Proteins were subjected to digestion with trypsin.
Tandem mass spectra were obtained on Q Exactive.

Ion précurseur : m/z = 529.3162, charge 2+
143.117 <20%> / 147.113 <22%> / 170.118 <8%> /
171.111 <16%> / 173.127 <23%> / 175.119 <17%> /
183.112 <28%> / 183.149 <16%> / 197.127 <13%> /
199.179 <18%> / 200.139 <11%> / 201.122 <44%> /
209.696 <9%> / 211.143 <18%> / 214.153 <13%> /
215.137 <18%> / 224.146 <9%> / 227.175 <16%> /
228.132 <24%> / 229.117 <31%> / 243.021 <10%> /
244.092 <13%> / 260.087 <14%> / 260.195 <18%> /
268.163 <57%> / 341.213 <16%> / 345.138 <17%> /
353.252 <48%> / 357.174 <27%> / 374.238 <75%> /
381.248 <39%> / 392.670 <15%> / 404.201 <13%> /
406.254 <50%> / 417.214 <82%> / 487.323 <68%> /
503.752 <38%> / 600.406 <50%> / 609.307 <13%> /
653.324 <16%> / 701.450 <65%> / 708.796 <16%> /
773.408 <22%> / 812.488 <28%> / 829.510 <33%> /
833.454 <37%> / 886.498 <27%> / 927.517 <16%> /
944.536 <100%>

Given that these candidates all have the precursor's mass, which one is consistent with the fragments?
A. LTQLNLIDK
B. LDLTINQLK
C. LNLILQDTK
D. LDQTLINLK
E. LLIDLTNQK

(D)

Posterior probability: 99%
Fragment matches: 147.11 y_1 | 197.13 int(TL-H2O) | 199.18 int(LI-CO) | 200.14 int(IN-CO) | 201.12 a_2 | 215.14 int(TL) | 227.18 int(LI) | 228.13 int(IN) | 229.12 b_2 | 244.09 int(DQ) | 260.20 y_2 | 345.14 int(DQT) | 357.17 b_3 | 374.24 y_3 | 406.25 y_7-H2O++ | 487.32 y_4 | 600.41 y_5 | 701.45 y_6 | 812.49 y_7-NH3 | 829.51 y_7 | 927.52 y_8-NH3 | 944.54 y_8